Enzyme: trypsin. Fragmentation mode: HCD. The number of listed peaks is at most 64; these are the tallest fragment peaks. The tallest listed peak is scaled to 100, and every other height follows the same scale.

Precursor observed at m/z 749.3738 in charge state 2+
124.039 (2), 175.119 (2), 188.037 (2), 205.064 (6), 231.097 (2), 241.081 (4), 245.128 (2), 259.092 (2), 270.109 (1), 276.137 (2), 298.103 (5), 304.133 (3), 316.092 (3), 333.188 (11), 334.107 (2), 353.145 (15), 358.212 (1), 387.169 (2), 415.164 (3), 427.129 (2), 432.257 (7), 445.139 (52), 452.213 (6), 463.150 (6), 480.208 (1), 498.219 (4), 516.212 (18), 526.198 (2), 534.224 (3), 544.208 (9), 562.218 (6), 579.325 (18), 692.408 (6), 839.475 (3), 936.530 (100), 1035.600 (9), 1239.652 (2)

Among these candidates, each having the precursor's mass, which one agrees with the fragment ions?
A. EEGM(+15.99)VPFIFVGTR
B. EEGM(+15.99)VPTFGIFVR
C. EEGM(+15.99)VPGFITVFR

EEGM(+15.99)VPFIFVGTR (A).

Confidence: confident
Explained peaks: y1 at 175.119; int GM(+15.99) at 205.064; a2 at 231.097; b2-H2O at 241.081; int PF at 245.128; b2 at 259.092; b3-H2O at 298.103; int GM(+15.99)V at 304.133; y3 at 333.188; int EGM(+15.99) at 334.107; int PFI at 358.212; y4 at 432.257; b4-H2O at 445.139; b4 at 463.150; b5-CH4SO at 498.219; a5 at 534.224; b5-H2O at 544.208; b5 at 562.218; y5 at 579.325; y6 at 692.408; y7 at 839.475; y8 at 936.530; y9 at 1035.600; y11 at 1239.652